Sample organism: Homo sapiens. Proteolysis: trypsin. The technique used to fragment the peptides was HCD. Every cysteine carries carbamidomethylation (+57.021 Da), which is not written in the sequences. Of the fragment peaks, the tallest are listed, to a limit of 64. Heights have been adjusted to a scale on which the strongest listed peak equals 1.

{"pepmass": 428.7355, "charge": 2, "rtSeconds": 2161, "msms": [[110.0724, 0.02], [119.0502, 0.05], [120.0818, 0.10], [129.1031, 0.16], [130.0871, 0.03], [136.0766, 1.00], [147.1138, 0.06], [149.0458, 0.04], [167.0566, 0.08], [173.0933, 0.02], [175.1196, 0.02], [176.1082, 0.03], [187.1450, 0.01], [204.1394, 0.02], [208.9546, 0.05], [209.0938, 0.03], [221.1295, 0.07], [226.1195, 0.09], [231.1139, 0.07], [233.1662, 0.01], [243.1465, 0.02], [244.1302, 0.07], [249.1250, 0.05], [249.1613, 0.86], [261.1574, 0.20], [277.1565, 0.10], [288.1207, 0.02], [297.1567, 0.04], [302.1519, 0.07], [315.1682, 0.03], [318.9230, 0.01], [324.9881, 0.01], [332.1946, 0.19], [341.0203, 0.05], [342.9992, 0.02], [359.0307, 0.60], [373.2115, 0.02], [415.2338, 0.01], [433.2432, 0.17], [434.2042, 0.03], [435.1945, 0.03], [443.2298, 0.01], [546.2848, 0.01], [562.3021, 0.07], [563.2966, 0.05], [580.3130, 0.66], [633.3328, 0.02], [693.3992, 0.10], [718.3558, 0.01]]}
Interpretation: YIFTANK
Confidence in the match: 99%
Modified residues: none; Chemical formula: C41H61N9O11; Theoretical neutral mass: 855.4491 Da; Error: +8.6 ppm; Intensity explained: 74%; Source protein: Mediator of RNA polymerase II transcription subunit 13-like (MED13L, Q71F56); Location: 725-731; Organism: Homo sapiens
Identified fragments:
136.0766 → imm. Y
249.1613 → a2
580.3130 → y5
261.1574 → y2
332.1946 → y3
433.2432 → y4
129.1031 → y1-H2O
120.0818 → imm. F
693.3992 → y6
277.1565 → b2
221.1295 → int. FT-CO
562.3021 → y5-H2O
244.1302 → y2-NH3
231.1139 → int. FT-H2O
147.1138 → y1
249.1250 → int. FT
315.1682 → y3-NH3
434.2042 → int. FTAN
130.0871 → y1-NH3
243.1465 → y2-H2O
173.0933 → int. TA
415.2338 → y4-H2O